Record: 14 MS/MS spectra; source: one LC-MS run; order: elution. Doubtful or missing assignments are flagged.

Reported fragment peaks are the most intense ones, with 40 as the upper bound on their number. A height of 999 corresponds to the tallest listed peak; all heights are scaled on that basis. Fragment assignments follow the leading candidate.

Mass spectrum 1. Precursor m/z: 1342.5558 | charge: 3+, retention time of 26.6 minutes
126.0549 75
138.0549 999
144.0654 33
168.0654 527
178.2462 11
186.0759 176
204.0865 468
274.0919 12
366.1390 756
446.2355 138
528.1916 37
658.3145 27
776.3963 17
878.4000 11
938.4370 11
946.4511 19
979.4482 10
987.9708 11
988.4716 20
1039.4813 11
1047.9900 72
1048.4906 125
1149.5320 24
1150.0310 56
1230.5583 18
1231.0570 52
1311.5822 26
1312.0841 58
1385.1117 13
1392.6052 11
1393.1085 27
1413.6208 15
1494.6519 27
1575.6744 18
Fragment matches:
- y4, 446.2355
- y6 +PD, 658.3145
- y8 +GY, 878.4000
- y9 +T, 979.4482
- HexNAc fragment oxonium, 138.0549
- HexNAc fragment oxonium, 144.0654
- HexNAc-2H2O oxonium, 168.0654
- HexNAc-H2O oxonium, 186.0759
- HexNAc oxonium, 204.0865
- HexHexNAc oxonium, 366.1390
- Hex2HexNAc oxonium, 528.1916
- Y0++, 946.4511
- Y1++, 1047.9900
- Y2++, 1149.5320
- Y3++, 1230.5583
- Y4++, 1311.5822
- Y5++, 1392.6052
- Y1++ M+1, 1048.4906
- Y2++ M+1, 1150.0310
- Y4++ M+1, 1312.0841
- Y5++ M+1, 1393.1085
Peptide candidates: {"TVYVHANQTGYPDPSSR plus an N-glycan near 2134 Da; its composition is open": 0.90}

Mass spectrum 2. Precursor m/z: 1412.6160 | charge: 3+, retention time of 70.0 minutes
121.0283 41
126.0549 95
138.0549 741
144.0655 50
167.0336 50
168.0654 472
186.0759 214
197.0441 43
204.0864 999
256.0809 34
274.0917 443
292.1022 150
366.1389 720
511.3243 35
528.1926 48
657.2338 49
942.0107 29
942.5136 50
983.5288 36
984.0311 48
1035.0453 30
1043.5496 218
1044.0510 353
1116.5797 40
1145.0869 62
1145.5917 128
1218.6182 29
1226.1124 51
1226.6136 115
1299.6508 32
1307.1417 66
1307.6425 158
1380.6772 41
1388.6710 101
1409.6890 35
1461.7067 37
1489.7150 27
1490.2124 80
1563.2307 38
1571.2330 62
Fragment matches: nothing assigned
Peptide candidates: unassigned

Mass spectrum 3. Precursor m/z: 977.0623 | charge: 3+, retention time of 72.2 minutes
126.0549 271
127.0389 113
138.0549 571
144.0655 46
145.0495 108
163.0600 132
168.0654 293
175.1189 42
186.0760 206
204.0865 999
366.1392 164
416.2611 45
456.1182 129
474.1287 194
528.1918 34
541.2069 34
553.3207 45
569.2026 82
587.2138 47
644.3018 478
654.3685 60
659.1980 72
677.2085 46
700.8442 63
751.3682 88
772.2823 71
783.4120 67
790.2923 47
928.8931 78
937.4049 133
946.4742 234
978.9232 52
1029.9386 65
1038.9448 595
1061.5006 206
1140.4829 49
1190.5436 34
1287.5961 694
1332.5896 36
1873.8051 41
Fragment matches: nothing assigned
Peptide candidates: none found

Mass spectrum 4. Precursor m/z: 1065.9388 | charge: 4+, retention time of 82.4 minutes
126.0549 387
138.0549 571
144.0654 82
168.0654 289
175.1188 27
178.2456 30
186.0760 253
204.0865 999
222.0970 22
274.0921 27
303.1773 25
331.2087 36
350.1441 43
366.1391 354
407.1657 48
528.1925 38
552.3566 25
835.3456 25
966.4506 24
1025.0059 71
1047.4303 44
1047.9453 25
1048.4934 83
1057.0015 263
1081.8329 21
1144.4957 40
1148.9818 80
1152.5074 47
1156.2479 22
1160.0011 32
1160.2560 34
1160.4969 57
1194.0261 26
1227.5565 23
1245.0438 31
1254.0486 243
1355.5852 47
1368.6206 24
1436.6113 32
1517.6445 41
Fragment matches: nothing assigned
Peptide candidates: unknown

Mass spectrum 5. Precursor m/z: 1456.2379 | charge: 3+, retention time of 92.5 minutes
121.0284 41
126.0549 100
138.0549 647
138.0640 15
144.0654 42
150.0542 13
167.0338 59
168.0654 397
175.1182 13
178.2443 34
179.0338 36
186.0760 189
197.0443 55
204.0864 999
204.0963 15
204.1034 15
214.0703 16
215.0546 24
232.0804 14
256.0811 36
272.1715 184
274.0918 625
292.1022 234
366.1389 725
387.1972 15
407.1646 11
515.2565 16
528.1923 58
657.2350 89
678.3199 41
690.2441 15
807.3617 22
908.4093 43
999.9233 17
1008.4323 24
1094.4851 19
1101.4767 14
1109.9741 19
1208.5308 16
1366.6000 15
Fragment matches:
- y1 +R, 175.1182
- y2 +P, 272.1715
- y3 +D, 387.1972
- y4 +Q, 515.2565
- y5 +Y, 678.3199
- y6 +E, 807.3617
- y7 +T, 908.4093
- y8 +W, 1094.4851
- y9 +N, 1208.5308
- y11 +SA, 1366.6000
- HexNAc fragment oxonium, 138.0549
- HexNAc fragment oxonium, 144.0654
- HexNAc-2H2O oxonium, 168.0654
- HexNAc-H2O oxonium, 186.0760
- HexNAc oxonium, 204.0864
- HexHexNAc oxonium, 366.1389
- Hex2HexNAc oxonium, 528.1923
- Y0++, 1008.4323
- Y1++, 1109.9741
Peptide candidates: {"VAYSNDSANWTEYQDPR plus an N-glycan near 2351 Da; its composition is open": 0.90}

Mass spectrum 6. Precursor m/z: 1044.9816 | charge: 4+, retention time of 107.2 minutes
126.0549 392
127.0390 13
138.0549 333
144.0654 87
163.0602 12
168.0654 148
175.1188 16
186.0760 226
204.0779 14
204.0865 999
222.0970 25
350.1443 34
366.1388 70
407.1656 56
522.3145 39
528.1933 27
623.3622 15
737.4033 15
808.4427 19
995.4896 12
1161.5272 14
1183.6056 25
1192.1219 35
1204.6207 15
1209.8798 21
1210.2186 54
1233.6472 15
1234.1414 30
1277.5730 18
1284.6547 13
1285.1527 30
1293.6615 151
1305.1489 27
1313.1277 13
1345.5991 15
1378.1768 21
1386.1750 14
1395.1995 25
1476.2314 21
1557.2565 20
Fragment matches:
- y1 +R, 175.1188
- y4 +PHL, 522.3145
- y5 +T, 623.3622
- y6 +N, 737.4033
- y7 +A, 808.4427
- b12, 1204.6207
- HexNAc fragment oxonium, 138.0549
- HexNAc fragment oxonium, 144.0654
- HexNAc-2H2O oxonium, 168.0654
- HexNAc-H2O oxonium, 186.0760
- HexNAc oxonium, 204.0865
- HexHexNAc oxonium, 366.1388
- Hex2HexNAc oxonium, 528.1933
- Y0++, 1192.1219
- Y1++, 1293.6615
- Y2++, 1395.1995
- Y3++, 1476.2314
- Y4++, 1557.2565
Peptide candidates: {"LGLSFNSISAVDNGSLANTPHLR, glycosylated (about 1794 Da of glycan, composition uncertain)": 0.90}

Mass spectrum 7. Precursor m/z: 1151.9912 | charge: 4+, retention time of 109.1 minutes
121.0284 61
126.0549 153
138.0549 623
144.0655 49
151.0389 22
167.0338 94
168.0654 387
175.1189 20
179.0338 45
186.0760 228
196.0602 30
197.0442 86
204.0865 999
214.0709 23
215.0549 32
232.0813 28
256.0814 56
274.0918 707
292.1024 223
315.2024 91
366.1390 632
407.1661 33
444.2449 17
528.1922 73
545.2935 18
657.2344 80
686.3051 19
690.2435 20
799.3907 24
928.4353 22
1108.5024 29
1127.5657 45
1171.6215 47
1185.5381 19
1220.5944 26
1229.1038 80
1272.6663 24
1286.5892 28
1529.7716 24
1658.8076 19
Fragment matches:
- y3 +PAK, 315.2024
- y4 +E, 444.2449
- y5 +T, 545.2935
- b7, 686.3051
- b8 +I, 799.3907
- b9 +E, 928.4353
- b12 +GEA, 1185.5381
- b13 +T, 1286.5892
- HexNAc fragment oxonium, 138.0549
- HexNAc fragment oxonium, 144.0655
- HexNAc-2H2O oxonium, 168.0654
- HexNAc-H2O oxonium, 186.0760
- HexNAc oxonium, 204.0865
- NeuAc-H2O oxonium, 274.0918
- NeuAc oxonium, 292.1024
- HexHexNAc oxonium, 366.1390
- Hex2HexNAc oxonium, 528.1922
- HexHexNAcNeuAc oxonium, 657.2344
- Y0++, 1127.5657
- Y1++, 1229.1038
Peptide candidates: {"ADGTVNQIEGEATPVN(+2350.83)LTEPAK": 0.90}
Mods: an N-glycan of composition HexNAc4Hex5Fuc1NeuAc2 on N16
Precursor mass error: -1.5 ppm

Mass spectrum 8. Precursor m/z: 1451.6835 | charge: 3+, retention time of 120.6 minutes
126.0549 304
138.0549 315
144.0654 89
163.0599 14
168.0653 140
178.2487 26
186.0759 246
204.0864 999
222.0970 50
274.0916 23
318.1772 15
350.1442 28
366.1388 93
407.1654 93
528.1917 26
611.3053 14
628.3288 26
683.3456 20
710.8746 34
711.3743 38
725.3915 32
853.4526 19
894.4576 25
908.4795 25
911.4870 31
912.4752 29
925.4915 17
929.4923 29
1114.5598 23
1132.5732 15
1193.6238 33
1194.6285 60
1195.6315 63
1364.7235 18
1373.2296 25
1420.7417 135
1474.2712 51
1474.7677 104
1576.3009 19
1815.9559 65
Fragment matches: nothing assigned
Peptide candidates: none found

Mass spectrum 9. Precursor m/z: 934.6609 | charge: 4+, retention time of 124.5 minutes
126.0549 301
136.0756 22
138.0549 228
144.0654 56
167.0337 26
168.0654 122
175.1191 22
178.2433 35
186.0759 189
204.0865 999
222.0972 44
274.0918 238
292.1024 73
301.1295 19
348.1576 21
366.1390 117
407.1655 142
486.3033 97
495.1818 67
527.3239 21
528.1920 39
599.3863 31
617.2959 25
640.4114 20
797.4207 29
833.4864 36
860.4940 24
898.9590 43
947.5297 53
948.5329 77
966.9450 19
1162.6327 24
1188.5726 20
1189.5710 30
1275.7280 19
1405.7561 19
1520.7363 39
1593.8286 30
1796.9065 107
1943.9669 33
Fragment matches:
- y1 +R, 175.1191
- y4 +PTL, 486.3033
- y5 +L, 599.3863
- y7 +SF, 833.4864
- b11-NH3, 1188.5726
- HexNAc fragment oxonium, 138.0549
- HexNAc fragment oxonium, 144.0654
- HexNAc-2H2O oxonium, 168.0654
- HexNAc-H2O oxonium, 186.0759
- HexNAc oxonium, 204.0865
- NeuAc-H2O oxonium, 274.0918
- NeuAc oxonium, 292.1024
- HexHexNAc oxonium, 366.1390
- Hex2HexNAc oxonium, 528.1920
- Y0++, 797.4207
- Y1++, 898.9590
- Y0, 1593.8286
- Y1, 1796.9065
Peptide candidates: {"M(+15.99)IEN(+2141.79)GSLSFLPTLR": 0.90}
Mods: oxidation on M1 and an N-glycan of composition HexNAc6Hex3Fuc1NeuAc1 on N4
Precursor mass error: +0.9 ppm

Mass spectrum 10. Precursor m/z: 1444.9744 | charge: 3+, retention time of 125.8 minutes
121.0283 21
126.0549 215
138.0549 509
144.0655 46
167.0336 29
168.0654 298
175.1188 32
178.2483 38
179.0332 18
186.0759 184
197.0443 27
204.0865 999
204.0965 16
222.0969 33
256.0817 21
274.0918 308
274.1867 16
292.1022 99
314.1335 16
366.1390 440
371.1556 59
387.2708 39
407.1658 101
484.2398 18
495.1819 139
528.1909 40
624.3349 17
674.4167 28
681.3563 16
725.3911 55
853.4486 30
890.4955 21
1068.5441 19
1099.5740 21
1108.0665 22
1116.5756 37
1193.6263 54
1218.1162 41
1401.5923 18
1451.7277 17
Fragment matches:
- y1 +R, 175.1188
- y2 +V, 274.1867
- y3 +L, 387.2708
- y6 +STV, 674.4167
- y8 +TD, 890.4955
- b7, 725.3911
- b8 +Q, 853.4486
- b10 +FV, 1099.5740
- y12-H2O++, 681.3563
- HexNAc fragment oxonium, 138.0549
- HexNAc fragment oxonium, 144.0655
- HexNAc-2H2O oxonium, 168.0654
- HexNAc-H2O oxonium, 186.0759
- HexNAc oxonium, 204.0865
- NeuAc-H2O oxonium, 274.0918
- NeuAc oxonium, 292.1022
- HexHexNAc oxonium, 366.1390
- Hex2HexNAc oxonium, 528.1909
- Y0++, 1116.5756
- Y1++, 1218.1162
Peptide candidates: {"LDAPTNLQFVNETDSTVLVR, glycosylated (about 2101 Da of glycan, composition uncertain)": 0.90}

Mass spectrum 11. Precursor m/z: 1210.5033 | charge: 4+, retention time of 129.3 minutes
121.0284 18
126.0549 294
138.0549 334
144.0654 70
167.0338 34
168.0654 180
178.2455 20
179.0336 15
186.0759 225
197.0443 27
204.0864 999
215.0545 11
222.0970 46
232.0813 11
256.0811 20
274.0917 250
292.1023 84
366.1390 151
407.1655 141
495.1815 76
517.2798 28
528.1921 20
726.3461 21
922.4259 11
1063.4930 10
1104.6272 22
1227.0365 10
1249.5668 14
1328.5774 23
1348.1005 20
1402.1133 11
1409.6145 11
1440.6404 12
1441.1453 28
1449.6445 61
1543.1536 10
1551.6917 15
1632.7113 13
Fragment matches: nothing assigned
Peptide candidates: unassigned

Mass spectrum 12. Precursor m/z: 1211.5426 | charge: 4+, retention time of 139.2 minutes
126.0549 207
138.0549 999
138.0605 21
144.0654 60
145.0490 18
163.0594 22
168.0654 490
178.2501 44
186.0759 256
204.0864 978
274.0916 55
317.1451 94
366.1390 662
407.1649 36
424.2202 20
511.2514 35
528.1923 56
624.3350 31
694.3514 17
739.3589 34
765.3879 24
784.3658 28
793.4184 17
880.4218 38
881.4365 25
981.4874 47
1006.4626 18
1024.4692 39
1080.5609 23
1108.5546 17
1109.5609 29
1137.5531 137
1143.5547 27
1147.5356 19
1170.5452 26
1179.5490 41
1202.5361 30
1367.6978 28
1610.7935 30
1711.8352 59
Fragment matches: nothing assigned
Peptide candidates: no peptide assigned

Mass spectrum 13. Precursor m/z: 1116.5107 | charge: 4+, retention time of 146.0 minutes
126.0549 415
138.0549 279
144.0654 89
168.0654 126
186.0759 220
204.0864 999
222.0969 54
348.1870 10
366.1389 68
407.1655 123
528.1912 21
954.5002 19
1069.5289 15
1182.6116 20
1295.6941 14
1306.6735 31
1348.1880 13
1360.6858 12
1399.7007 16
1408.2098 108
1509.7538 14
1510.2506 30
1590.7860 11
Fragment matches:
- y3 +NSK, 348.1870
- y8, 954.5002
- y9 +D, 1069.5289
- y10 +L, 1182.6116
- y11 +I, 1295.6941
- HexNAc fragment oxonium, 138.0549
- HexNAc fragment oxonium, 144.0654
- HexNAc-2H2O oxonium, 168.0654
- HexNAc-H2O oxonium, 186.0759
- HexNAc oxonium, 204.0864
- HexHexNAc oxonium, 366.1389
- Hex2HexNAc oxonium, 528.1912
- Y0++, 1306.6735
- Y1++, 1408.2098
- Y2++, 1509.7538
- Y3++, 1590.7860
- Y2++ M+1, 1510.2506
Peptide candidates: {"AFENVTDLQWLILDHNLLENSK plus an N-glycan near 1851 Da; its composition is open": 0.90}

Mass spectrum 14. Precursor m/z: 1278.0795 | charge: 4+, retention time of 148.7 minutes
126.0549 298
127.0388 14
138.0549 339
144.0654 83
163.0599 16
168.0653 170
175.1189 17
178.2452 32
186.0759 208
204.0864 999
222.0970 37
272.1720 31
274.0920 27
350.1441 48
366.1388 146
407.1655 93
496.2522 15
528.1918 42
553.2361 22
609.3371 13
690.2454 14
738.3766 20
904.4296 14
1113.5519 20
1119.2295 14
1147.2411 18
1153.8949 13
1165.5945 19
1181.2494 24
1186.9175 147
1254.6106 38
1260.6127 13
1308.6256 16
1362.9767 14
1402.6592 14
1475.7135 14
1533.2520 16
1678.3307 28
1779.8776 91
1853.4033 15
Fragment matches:
- y1 +R, 175.1189
- y5, 553.2361
- y12, 1402.6592
- b5, 496.2522
- b6 +L, 609.3371
- b7 +E, 738.3766
- HexNAc fragment oxonium, 138.0549
- HexNAc fragment oxonium, 144.0654
- HexNAc-2H2O oxonium, 168.0653
- HexNAc-H2O oxonium, 186.0759
- HexNAc oxonium, 204.0864
- HexHexNAc oxonium, 366.1388
- Hex2HexNAc oxonium, 528.1918
- Y0+++, 1119.2295
- Y1+++, 1186.9175
- Y2+++, 1254.6106
- Y3+++, 1308.6256
- Y0++, 1678.3307
- Y1++, 1779.8776
Peptide candidates: {"VPNNALEGLENLTALYLQHNEIQEVGSSM(+15.99)R, glycosylated (about 1753 Da of glycan, composition uncertain), taking the precursor as the M+1 isotope peak": 0.90}

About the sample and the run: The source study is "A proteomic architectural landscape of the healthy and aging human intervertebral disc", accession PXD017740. Species of origin: Homo sapiens. Experimental condition: material: intervertebral disc; extract: 4M guanidine hydrochloride extract, tryptic peptides; fraction: high pH reversed-phase fraction 2. Peptides were generated by digestion with trypsin. For these measurements the instrument was Orbitrap Fusion Lumos and fragmentation was done by HCD.